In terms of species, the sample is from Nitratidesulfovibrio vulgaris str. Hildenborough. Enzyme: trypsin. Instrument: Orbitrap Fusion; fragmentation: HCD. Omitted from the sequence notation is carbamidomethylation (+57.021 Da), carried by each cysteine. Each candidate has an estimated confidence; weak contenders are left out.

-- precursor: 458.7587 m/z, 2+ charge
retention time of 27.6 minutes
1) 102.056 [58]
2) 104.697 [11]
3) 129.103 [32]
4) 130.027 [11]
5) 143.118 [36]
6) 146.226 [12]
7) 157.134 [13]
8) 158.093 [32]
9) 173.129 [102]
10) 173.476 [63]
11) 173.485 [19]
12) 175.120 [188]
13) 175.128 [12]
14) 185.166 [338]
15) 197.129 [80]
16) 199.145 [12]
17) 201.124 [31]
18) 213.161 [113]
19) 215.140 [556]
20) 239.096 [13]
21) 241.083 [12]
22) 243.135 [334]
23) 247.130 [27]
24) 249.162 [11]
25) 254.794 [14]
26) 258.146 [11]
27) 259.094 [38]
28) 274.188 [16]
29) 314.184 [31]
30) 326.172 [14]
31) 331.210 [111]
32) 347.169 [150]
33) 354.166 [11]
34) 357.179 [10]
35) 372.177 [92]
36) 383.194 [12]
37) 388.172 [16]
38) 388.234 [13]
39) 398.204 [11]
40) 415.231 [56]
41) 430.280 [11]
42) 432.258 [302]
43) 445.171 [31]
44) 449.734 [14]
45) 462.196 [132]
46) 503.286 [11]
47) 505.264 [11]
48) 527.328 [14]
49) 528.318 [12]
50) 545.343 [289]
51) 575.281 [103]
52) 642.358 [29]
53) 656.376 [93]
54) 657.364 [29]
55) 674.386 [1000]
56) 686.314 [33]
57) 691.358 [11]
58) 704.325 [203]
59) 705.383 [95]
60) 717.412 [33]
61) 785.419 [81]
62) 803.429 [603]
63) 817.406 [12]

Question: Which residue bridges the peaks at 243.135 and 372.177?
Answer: The residue matching the gap of 129.042 is glutamate (E), residue mass 129.043.

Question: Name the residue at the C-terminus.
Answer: Arginine (R).

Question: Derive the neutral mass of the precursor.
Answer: Using (m/z − 1.00728) × 2, the mass is 915.503 Da.

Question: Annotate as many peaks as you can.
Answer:
- 674.39: y6
- 803.43: y7
- 215.14: a2
- 243.14: b2
- 432.26: y4
- 545.34: y5
- 175.12: y1
- 331.21: y3
- 656.38: y6-H2O
- 372.18: b3
- 785.42: y7-H2O
- 102.06: imm(E)
- 415.23: y4-NH3
- 259.09: int. EE
- 158.09: y1-NH3
- 314.18: y3-NH3
- 657.36: y6-NH3
- 274.19: y2
- 527.33: y5-H2O
- 528.32: y5-NH3
- 241.08: int. EE-H2O
- 354.17: b3-H2O
- 258.15: int. TGV

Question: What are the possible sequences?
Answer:
#1 IEEITGVR (prob. 0.99)

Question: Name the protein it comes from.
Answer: Adenylosuccinate synthetase (purA, Q725K9), residues 403 to 410.

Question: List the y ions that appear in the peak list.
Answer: y1, y2, y3, y4, y5, y6 and y7.